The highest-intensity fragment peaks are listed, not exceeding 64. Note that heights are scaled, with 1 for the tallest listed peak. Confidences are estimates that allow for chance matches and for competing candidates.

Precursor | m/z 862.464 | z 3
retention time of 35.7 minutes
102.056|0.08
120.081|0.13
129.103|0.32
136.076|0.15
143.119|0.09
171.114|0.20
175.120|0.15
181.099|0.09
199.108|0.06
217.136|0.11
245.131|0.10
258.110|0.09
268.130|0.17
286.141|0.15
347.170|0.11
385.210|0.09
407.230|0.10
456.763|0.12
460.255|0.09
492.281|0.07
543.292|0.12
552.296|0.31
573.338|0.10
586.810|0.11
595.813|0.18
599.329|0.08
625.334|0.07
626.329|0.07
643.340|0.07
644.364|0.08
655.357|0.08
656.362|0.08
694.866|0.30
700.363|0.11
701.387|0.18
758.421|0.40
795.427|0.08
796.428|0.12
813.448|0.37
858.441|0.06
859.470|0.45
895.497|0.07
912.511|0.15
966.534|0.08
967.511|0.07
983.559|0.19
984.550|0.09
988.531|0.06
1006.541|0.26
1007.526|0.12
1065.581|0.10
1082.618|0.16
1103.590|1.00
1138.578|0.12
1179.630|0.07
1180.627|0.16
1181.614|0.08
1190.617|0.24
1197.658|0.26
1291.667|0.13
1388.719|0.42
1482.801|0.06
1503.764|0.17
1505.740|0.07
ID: QKGETVGIVAVDPTSPFTGGALLGDR
Confidence in the match: confident
Calculated monoisotopic mass: 2584.3497 Da
Explained intensity: 85%
Backbone bonds with an ion: 19 of 25
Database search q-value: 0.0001
Source protein: LAO/AO transport system kinase (SAMN02745219_00931, A0A1M6DIX7)
Assigned peaks: 1103.590 y11 | 859.470 y9 | 1388.719 y14 | 758.421 y8 | 813.448 b8 | 552.296 y11^2 | 694.866 y14^2 | 1197.658 b12 | 1006.541 y10 | 1190.617 y12 | 171.114 internal-GI | 983.559 b10 | 595.813 y12^2 | 701.387 y7 | 1503.764 y15 | 1180.627 b12-NH3 | 1082.618 b11 | 286.141 internal-AVD | 175.120 y1 | 912.511 b9 | 1291.667 y13 | 120.081 b2-H2O^2 | 456.763 b9^2 | 796.428 b8-NH3 | 543.292 y11-H2O^2 | 347.170 y3 | 586.810 y12-H2O^2 | 217.136 internal-PF-CO | 700.363 b7 | 1065.581 b11-NH3 | 407.230 b8^2 | 573.338 y5 | 245.131 internal-PF | 460.255 y4 | 143.119 internal-GI-CO | 385.210 internal-VAVD | 181.099 internal-PT-H2O | 644.364 y6 | 795.427 b8-H2O | 102.056 Imm-E | 599.329 b12^2 | 966.534 b10-NH3 | 625.334 b6-H2O | 1179.630 b12-H2O | 492.281 b10^2 | 895.497 b9-NH3 | 643.340 b6 | 1482.801 b15 | 988.531 y10-H2O | 199.108 internal-PT

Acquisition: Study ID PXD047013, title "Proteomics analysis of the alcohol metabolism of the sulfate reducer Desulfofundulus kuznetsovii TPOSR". The sample under study is from Desulfofundulus sp. TPOSR. Conditions of this sample: strain: TPOSR (DSM 110707); genome: GCF_011393055.1; material: cells; treatment: lactate (20 mM) as electron donor; time: mid-exponential phase. Proteins were proteolysed with trypsin. Precursors were fragmented using HCD; instrument: Orbitrap Exploris 480.